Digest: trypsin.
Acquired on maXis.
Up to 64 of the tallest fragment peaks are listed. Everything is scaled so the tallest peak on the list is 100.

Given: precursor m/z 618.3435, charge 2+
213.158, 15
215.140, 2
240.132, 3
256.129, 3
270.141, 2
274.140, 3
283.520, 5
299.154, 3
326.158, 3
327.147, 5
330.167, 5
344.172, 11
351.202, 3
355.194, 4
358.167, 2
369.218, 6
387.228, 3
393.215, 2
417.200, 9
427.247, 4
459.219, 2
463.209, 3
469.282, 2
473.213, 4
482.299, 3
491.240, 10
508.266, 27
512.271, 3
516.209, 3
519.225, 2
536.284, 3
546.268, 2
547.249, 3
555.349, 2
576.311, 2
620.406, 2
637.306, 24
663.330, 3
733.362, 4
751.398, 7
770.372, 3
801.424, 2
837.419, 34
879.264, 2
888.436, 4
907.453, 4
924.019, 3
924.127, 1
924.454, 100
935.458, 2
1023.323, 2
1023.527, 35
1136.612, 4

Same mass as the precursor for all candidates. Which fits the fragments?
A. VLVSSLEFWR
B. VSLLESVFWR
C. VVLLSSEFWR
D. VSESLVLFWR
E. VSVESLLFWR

Choice A (VLVSSLEFWR).

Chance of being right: 99%
Fragment annotation: 924.45 = y7, 1023.53 = y8, 837.42 = y6, 508.27 = y3, 637.31 = y4, 213.16 = b2, 344.17 = y2-NH3, 491.24 = y3-NH3, 417.20 = internal SSLE, 330.17 = internal SLE, 1136.61 = y9, 733.36 = y5-NH3, 256.13 = internal VSS-H2O, 274.14 = internal VSS, 512.27 = y8^2